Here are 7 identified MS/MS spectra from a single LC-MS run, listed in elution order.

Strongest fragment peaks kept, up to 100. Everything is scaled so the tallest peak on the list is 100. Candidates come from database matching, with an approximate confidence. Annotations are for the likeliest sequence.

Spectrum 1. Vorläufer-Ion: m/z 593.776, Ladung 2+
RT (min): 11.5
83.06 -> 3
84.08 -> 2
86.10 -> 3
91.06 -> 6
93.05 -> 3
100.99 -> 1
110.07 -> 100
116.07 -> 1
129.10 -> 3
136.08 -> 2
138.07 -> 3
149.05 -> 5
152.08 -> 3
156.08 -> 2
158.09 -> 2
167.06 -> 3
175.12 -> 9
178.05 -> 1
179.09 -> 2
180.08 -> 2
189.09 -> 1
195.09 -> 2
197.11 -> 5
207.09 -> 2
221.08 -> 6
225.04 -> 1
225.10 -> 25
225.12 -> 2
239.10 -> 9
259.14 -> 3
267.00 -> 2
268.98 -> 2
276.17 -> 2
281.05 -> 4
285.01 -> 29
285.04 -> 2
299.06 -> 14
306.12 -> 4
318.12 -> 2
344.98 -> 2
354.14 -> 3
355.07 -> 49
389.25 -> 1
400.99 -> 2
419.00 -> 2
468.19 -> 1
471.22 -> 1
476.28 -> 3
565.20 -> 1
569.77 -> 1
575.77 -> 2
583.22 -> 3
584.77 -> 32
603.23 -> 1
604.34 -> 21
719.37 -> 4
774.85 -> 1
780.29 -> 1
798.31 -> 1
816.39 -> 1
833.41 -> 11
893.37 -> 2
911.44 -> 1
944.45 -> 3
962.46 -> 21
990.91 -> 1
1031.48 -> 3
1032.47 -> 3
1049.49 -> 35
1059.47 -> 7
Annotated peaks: immonium H 110.07 | y10 1049.49 | parent-H2O²⁺ 584.77 | b2 225.10 | y6 604.34 | y9 962.46 | y8 833.41 | y1 175.12 | a2 197.11 | y7 719.37 | y2-NH3 259.14 | immonium L/I 86.10 | b5 583.22 | y10-H2O 1031.48 | y10-NH3 1032.47 | y9-H2O 944.45 | b3 354.14 | y4 476.28 | b9-H2O 893.37 | y2 276.17 | b2-H2O 207.09 | y1-NH3 158.09 | y3 389.25 | b8-H2O 780.29 | b5-H2O 565.20 | y8-NH3 816.39 | b8 798.31 | b4 468.19
Leading candidate: HSENN[Deamidated]GASITR, 99%

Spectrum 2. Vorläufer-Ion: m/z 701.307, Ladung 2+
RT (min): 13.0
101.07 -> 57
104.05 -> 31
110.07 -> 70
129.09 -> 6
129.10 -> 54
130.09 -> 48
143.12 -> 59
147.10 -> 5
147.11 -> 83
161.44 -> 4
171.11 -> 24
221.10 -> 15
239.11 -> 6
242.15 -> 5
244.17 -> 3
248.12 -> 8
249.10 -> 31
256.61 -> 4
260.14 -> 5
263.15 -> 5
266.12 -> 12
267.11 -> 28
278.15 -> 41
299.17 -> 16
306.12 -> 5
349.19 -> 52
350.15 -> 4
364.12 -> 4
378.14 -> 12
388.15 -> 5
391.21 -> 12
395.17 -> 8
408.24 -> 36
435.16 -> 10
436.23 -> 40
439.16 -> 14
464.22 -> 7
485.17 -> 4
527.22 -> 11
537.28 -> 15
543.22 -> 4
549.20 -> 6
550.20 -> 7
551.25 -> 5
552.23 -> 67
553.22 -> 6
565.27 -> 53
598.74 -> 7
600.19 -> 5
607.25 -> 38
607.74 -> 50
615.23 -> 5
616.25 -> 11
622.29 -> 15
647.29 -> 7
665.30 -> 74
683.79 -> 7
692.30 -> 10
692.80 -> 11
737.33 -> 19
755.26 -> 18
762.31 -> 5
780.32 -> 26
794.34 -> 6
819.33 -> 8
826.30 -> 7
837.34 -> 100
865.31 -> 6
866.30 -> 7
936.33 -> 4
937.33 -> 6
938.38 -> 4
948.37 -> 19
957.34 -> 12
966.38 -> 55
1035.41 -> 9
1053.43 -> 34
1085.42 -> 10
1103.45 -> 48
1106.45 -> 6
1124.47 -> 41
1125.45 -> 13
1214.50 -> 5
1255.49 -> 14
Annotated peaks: y9 837.34 | y1 147.11 | y7 665.30 | immonium H 110.07 | y11²⁺ 552.23 | a2 143.12 | immonium Q 101.07 | y10 966.38 | y1-H2O 129.10 | b5 565.27 | y3 349.19 | y12-NH3²⁺ 607.74 | y1-NH3 130.09 | y11 1103.45 | y2 278.15 | b12 1124.47 | b4 436.23 | y12-H2O²⁺ 607.25 | a4 408.24 | b11 1053.43 | immonium M 104.05 | internal HE-H2O 249.10 | internal HE 267.11 | y8 780.32 | b2 171.11 | b7 737.33 | y10-H2O 948.37 | b3 299.17 | a5 537.28 | b6 622.29 | b13 1255.49 | internal HEGN[Deamidated] 439.16 | internal QH 266.12 | b11²⁺ 527.22 | y12²⁺ 616.25 | parent-NH3²⁺ 692.80 | parent-H2O²⁺ 692.30 | b11-H2O 1035.41 | y9-H2O 819.33 | internal QHE 395.17 | y7-H2O 647.29 | y4 464.22 | internal HE-CO 239.11 | b12-H2O 1106.45 | y5 551.25 | y8-H2O 762.31 | internal IQ 242.15 | y2-H2O 260.14 | y11-H2O²⁺ 543.22
Leading candidate: GIQHEGN[Deamidated]GGSDAMK, 99%

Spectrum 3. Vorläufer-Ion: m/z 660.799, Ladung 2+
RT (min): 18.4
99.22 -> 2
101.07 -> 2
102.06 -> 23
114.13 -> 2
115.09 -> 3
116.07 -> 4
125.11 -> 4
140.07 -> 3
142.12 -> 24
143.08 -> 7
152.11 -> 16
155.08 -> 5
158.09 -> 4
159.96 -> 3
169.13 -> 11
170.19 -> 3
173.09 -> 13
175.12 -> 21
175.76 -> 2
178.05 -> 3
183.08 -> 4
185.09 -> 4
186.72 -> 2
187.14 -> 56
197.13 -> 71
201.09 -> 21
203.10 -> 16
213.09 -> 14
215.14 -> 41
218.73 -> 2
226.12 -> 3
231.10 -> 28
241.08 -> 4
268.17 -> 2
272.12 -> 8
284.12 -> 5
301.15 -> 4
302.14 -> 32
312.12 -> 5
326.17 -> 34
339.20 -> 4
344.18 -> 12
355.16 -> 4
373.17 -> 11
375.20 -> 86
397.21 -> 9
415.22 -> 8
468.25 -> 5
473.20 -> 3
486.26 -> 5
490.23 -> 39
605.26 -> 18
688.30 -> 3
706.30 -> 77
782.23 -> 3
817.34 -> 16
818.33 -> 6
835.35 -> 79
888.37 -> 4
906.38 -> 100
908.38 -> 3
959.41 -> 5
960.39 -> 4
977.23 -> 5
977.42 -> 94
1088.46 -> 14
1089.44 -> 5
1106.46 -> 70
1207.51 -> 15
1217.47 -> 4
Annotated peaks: y8 906.38 | y9 977.42 | y3 375.20 | y7 835.35 | y6 706.30 | b2-H2O 197.13 | y10 1106.46 | a2 187.14 | b2 215.14 | y4 490.23 | b3-H2O 326.17 | internal TEA 302.14 | internal TE 231.10 | immonium E 102.06 | internal EA 201.09 | y1 175.12 | y5 605.26 | internal TE-CO 203.10 | y7-H2O 817.34 | y11 1207.51 | internal TE-H2O 213.09 | y10-H2O 1088.46 | internal EA-CO 173.09 | b3 344.18 | internal TEAA 373.17 | b4-H2O 397.21 | internal EAA 272.12 | b4 415.22 | internal AA 143.08 | b5 486.26 | internal TEA-H2O 284.12 | y10-NH3 1089.44 | y9-H2O 959.41 | b5-H2O 468.25 | y9-NH3 960.39 | internal EA-H2O 183.08 | y8-H2O 888.37 | y1-NH3 158.09 | y2-NH3 301.15 | y6-H2O 688.30 | internal AA-CO 115.09 | y4-NH3 473.20
Leading candidate: LTEAAETDDGE[Methyl]R, 90%

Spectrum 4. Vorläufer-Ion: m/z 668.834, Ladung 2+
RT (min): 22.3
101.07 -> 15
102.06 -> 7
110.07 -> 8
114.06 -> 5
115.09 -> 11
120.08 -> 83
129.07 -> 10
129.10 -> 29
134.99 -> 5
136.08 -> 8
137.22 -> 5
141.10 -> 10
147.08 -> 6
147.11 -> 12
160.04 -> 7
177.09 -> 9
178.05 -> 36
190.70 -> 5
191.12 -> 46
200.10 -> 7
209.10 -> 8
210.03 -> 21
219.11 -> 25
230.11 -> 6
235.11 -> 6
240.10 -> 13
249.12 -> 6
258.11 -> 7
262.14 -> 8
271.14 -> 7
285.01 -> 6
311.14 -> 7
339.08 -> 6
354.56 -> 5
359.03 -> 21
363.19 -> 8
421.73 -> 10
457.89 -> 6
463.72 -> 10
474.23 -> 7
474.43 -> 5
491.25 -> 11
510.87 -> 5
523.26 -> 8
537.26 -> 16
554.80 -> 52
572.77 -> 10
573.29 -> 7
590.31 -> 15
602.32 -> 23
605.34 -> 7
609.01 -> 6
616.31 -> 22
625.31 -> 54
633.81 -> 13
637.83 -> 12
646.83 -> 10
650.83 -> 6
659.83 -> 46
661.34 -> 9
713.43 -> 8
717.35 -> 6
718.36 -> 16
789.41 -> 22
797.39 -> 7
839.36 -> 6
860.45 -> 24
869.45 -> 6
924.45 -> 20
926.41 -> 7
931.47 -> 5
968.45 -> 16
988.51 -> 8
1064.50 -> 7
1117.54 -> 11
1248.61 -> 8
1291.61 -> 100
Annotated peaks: immonium F 120.08 | a2 191.12 | y1-H2O 129.10 | b2 219.11 | y8 860.45 | y7 789.41 | y6 718.36 | immonium Q 101.07 | y5 590.31 | y1 147.11 | y10 1117.54 | y4 491.25 | y8-H2O²⁺ 421.73 | y3 363.19 | y9 988.51 | y2 262.14 | immonium E 102.06 | y4-NH3 474.23 | internal QAA 271.14 | y5-NH3 573.29
Leading candidate: AFEQAAQVQTDK isolated at M+1, 99%

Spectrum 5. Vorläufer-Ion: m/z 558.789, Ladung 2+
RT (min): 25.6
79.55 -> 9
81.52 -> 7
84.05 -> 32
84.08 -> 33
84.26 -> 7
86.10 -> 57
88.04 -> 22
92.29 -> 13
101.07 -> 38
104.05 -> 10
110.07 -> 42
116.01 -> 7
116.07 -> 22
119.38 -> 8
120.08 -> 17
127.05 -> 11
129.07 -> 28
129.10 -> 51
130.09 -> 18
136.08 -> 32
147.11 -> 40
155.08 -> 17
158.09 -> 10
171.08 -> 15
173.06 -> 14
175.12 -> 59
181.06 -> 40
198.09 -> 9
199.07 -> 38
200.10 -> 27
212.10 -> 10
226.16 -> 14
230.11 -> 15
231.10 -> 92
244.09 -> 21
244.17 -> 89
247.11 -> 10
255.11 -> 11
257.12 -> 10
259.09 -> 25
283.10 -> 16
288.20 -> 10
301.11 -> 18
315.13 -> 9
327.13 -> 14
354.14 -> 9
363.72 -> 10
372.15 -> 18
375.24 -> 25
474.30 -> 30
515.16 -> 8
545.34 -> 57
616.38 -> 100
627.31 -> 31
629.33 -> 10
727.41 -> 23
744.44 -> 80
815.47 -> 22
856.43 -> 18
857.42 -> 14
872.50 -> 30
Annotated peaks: y6 616.38 | y7 744.44 | y1 175.12 | immonium L/I 86.10 | y5 545.34 | immonium Q 101.07 | immonium Q-NH3 84.05 | y4 474.30 | y9 872.50 | internal AGA 200.10 | y3 375.24 | y7-NH3 727.41 | y8 815.47 | immonium D 88.04 | b3 244.09 | b5 372.15 | b4 301.11 | b4-H2O 283.10 | b2 173.06 | y1-NH3 158.09 | internal GAQ 257.12 | y2 288.20 | y7-H2O²⁺ 363.72 | b5-H2O 354.14
Leading candidate: GDAGAQAAVSLR isolated at M+1, 90%

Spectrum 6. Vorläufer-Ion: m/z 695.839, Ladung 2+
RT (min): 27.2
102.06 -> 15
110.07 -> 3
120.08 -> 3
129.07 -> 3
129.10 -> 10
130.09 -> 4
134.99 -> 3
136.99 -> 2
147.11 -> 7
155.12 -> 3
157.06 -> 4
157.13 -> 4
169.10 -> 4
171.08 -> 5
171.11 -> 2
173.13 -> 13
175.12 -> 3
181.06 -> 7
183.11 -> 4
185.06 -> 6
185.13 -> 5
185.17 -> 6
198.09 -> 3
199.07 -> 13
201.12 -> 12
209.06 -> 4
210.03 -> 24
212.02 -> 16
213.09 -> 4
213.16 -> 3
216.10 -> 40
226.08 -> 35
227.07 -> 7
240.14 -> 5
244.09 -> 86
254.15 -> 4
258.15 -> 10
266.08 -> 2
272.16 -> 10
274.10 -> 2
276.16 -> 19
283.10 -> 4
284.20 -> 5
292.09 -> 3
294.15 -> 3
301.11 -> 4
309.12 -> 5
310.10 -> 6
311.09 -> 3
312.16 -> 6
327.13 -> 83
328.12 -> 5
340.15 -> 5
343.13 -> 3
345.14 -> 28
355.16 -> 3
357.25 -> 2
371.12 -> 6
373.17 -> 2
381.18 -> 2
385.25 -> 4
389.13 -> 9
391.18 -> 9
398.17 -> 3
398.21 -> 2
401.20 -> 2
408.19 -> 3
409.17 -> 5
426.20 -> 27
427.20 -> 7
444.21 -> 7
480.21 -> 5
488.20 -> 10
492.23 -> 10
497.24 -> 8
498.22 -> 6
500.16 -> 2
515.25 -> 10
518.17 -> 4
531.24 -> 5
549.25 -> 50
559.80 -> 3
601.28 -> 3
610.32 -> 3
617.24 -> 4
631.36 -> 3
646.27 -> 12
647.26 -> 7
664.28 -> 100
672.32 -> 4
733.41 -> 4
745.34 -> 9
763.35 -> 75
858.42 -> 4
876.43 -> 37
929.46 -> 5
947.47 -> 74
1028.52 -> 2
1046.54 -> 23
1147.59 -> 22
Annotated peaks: y6 664.28 | b2 244.09 | b3-H2O 327.13 | y7 763.35 | y9 947.47 | y5 549.25 | a2 216.10 | y8 876.43 | b2-H2O 226.08 | b3 345.14 | b4-H2O 426.20 | y10 1046.54 | y11 1147.59 | y2 276.16 | immonium E 102.06 | internal TV-CO 173.13 | internal TV 201.12 | y6-H2O 646.27 | b5 515.25 | internal TVA 272.16 | y2-H2O 258.15 | y1-H2O 129.10 | y4 492.23 | internal N[Deamidated]GTD 389.13 | y3 391.18 | y7-H2O 745.34 | b5-H2O 497.24 | y6-NH3 647.26 | b2-NH3 227.07 | b4 444.21 | y1 147.11 | b5-NH3 498.22 | internal IV-CO 185.17 | y5-H2O 531.24 | internal AI 185.13 | b3-NH3 328.12 | internal VAI 284.20 | y9-H2O 929.46 | internal TVAI 385.25 | internal TVA-H2O 254.15 | y1-NH3 130.09 | internal TV-H2O 183.11 | internal AI-CO 157.13 | y8-H2O 858.42 | b6-H2O 610.32 | internal IV 213.16 | internal VA 171.11 | y3-H2O 373.17 | internal N[Deamidated]GT 274.10 | internal ETVA 401.20 | y10-H2O 1028.52
Leading candidate: NETVAIVN[Deamidated]GTDEK, 99%

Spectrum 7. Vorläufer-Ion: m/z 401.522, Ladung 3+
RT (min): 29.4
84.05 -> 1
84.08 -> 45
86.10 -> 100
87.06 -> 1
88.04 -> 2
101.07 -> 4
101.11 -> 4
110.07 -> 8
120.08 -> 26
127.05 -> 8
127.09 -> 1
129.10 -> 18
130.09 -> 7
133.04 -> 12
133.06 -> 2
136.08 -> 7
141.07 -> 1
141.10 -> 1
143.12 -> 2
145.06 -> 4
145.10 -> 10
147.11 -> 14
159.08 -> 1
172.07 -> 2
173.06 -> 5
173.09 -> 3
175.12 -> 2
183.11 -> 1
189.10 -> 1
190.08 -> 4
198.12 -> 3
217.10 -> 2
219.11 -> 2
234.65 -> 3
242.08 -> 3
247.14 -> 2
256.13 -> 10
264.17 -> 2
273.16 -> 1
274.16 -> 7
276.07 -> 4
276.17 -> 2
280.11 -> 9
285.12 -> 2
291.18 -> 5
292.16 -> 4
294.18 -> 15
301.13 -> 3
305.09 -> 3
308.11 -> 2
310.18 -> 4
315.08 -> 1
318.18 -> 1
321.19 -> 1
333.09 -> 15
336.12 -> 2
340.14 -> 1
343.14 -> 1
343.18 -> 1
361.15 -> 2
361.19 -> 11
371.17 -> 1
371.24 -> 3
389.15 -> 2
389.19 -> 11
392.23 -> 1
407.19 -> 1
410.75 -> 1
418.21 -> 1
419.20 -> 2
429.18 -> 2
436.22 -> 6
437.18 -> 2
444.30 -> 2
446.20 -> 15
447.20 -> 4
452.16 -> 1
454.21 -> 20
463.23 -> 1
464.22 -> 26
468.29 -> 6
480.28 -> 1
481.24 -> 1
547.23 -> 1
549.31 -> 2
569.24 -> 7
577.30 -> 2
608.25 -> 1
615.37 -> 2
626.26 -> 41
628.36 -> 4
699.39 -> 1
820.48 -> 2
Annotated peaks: immonium L/I 86.10 | immonium K-NH3 84.08 | y5 626.26 | immonium F 120.08 | b4 464.22 | y3 454.21 | y1-H2O 129.10 | internal GDC[Carbamidomethyl] 333.09 | b4-H2O 446.20 | y2 294.18 | y1 147.11 | immonium C(cam) 133.04 | b3-H2O 389.19 | internal C[Carbamidomethyl]F-CO 280.11 | b2-H2O 274.16 | y1-NH3 130.09 | immonium Y 136.08 | y4 569.24 | a4 436.22 | internal N[Deamidated]G 173.06 | internal N[Deamidated]G-CO 145.06 | b2 292.16 | a1 101.11 | internal DC[Carbamidomethyl] 276.07 | y2-H2O 276.17 | immonium D 88.04 | internal YN[Deamidated]G 336.12 | y4²⁺ 285.12 | internal C[Carbamidomethyl]F 308.11 | a2 264.17 | a5 549.31 | b5 577.30 | b3 407.19 | y5-H2O 608.25
Leading candidate: KYN[Deamidated]GIGDC[Carbamidomethyl]FK, 98%

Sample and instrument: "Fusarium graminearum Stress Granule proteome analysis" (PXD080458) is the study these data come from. Sample organism: Fusarium graminearum. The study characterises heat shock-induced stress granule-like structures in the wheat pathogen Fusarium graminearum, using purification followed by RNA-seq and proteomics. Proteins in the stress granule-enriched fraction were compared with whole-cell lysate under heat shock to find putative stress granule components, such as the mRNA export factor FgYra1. Conditions of this sample: extract: stress granule-enriched fraction. Peptides were generated by digestion with trypsin. Spectra were acquired on Q Exactive.